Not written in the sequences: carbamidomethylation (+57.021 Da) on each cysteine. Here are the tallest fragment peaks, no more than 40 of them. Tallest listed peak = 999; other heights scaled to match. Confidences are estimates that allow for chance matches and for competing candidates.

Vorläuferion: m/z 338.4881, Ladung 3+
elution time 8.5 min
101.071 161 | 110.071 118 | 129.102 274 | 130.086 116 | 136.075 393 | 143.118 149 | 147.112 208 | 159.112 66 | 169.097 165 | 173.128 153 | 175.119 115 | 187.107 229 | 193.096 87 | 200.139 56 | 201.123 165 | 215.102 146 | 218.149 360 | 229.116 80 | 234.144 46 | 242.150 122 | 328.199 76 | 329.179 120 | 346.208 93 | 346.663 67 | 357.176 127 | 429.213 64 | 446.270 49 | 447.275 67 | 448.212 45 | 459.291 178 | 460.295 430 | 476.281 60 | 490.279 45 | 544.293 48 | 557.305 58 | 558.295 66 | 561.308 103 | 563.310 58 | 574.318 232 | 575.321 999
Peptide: TGYHNMYK
Match probability: 90%
PTMs: none | Elemental formula: C45H64N12O13S | Share of listed intensity explained: 19% | Bonds covered: 2 of 7 | Measured neutral mass: 1012.442 Da | Order not shown by the fragments: T1-Y3, H4-Y7
Fragment assignments:
ion	m/z
imm H	110.07
y(1)-H2O	129.10
y(1)-NH3	130.09
imm Y	136.08
y(1)	147.11
y(5)++	346.66

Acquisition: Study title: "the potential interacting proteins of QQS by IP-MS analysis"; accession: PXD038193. Sample origin: Arabidopsis thaliana. The sample: material: anthers; time: flower stage 12-15; genotype: QQS overexpression (35S:QQS-GFP); extract: anti-GFP immunoprecipitation. Protease for the digest: trypsin. Mass spectrometer: LTQ. Fragmentation method: HCD.